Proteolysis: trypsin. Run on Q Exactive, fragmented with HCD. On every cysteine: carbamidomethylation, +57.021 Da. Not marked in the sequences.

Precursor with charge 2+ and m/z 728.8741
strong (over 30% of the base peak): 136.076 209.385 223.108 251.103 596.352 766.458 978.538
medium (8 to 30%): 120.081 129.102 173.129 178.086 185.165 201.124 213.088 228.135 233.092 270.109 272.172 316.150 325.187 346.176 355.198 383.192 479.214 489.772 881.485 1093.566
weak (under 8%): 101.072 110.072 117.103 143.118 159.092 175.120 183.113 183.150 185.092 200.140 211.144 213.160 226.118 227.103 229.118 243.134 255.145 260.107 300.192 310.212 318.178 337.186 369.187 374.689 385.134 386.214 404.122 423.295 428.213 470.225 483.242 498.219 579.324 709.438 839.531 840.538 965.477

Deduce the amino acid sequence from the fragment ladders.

The precursor m/z of 728.8741 at charge 2+ translates to a neutral mass of 1455.734 Da.

Start at 19.018 (water plus a proton) and follow the y series from the C-terminus:
y1 175.120: +156.102 = R
y2 272.172: +97.052 = P
y3 386.214: +114.042 = N
y5 596.352: +210.138 = a gap, perhaps L/I + P
y6 709.438: +113.086 = L/I
y7 766.458: +57.020 = G
y8 881.485: +115.027 = D
y9 978.538: +97.053 = P
y10 1093.566: +115.028 = D
Last y ion to whole peptide (MH+): 363.17 = residues not identified by this step

Starting from a proton (1.007), the b series reads from the N-terminus:
b2 251.103: +250.096 = a gap, perhaps S + Y
b4 479.214: +228.111 = a gap, perhaps D + L/I, or E + V, or M + P

Joining the ladders at b 251.103 and y 1093.566: 113.08 = L/I

Putting the steps together: [250.096 Da]LDPDGL[210.138 Da]NPR. This is not a full sequence. I and L are not distinguished.

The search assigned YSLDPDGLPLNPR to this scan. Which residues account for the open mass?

YS weighs 250.095, for the gap of 250.096.
PL weighs 210.137, for the gap of 210.138.
Its calculated mass is 1455.736 Da, and the precursor gives 1455.734.

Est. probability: 0.99
Labelled peaks: 978.538 [y9] | 596.352 [y5] | 136.076 [immonium Y] | 766.458 [y7] | 251.103 [b2] | 223.108 [a2] | 272.172 [y2] | 270.109 [internal PDG] | 316.150 [internal SLD] | 346.176 [b3-H2O] | 233.092 [b2-H2O] | 201.124 [internal SL] | 881.485 [y8] | 228.135 [internal LN] | 1093.566 [y10] | 173.129 [internal SL-CO] | 213.088 [internal DP] | 383.192 [internal PDGL] | 479.214 [b4] | 325.187 [internal PLN] | 489.772 [y9^2] | 200.140 [internal LN-CO] | 211.144 [internal LP] | 709.438 [y6] | 185.092 [internal DP-CO] | 229.118 [internal LD] | 183.150 [internal LP-CO] | 175.120 [y1] | 386.214 [y3] | 255.145 [y2-NH3] | 369.187 [y3-NH3] | 183.113 [internal SL-H2O] | 385.134 [internal DPDG] | 579.324 [y5-NH3]